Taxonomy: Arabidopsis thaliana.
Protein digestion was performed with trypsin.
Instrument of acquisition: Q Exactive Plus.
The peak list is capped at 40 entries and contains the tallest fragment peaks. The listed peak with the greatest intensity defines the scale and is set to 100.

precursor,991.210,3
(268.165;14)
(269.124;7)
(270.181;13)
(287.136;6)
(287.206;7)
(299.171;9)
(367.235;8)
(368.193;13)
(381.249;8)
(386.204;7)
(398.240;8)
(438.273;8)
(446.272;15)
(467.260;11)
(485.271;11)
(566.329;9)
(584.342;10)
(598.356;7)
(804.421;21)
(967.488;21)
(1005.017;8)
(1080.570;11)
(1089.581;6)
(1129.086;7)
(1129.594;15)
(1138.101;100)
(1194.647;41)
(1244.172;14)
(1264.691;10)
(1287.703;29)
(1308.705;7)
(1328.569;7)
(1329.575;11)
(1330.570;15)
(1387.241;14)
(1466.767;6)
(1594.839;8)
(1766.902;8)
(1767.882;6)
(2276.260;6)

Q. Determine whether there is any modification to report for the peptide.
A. No, nothing to report.

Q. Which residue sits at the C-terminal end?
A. K, lysine.

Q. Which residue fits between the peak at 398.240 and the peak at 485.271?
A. The gap is 87.031, which matches serine (S), residue mass 87.032.

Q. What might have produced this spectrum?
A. VVAQSVLPGILQGDKSDALLYGSVDNGKK
Confidence: 99%
Could also be: none in contention

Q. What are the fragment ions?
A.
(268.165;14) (int(LPG))
(269.124;7) (int(AQS-H2O))
(270.181;13) (b3)
(287.136;6) (int(AQS))
(287.206;7) (n/a)
(299.171;9) (int(VAQ))
(367.235;8) (int(VLPG))
(368.193;13) (n/a)
(381.249;8) (int(LPGI))
(386.204;7) (int(VAQS))
(398.240;8) (b4)
(438.273;8) (n/a)
(446.272;15) (y4)
(467.260;11) (b5-H2O)
(485.271;11) (b5)
(566.329;9) (b6-H2O)
(584.342;10) (b6)
(598.356;7) (n/a)
(804.421;21) (y8)
(967.488;21) (y9)
(1005.017;8) (n/a)
(1080.570;11) (y10)
(1089.581;6) (y21^2)
(1129.086;7) (y22-H2O^2)
(1129.594;15) (y22-NH3^2)
(1138.101;100) (y22^2)
(1194.647;41) (y23^2)
(1244.172;14) (y24^2)
(1264.691;10) (y12)
(1287.703;29) (y25^2)
(1308.705;7) (n/a)
(1328.569;7) (n/a)
(1329.575;11) (n/a)
(1330.570;15) (n/a)
(1387.241;14) (y27^2)
(1466.767;6) (y14)
(1594.839;8) (y15)
(1766.902;8) (y17)
(1767.882;6) (n/a)
(2276.260;6) (n/a)

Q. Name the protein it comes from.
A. Clustered mitochondria protein (FMT, F4J5S1), residues 575 to 603 (shared; other genes: 5).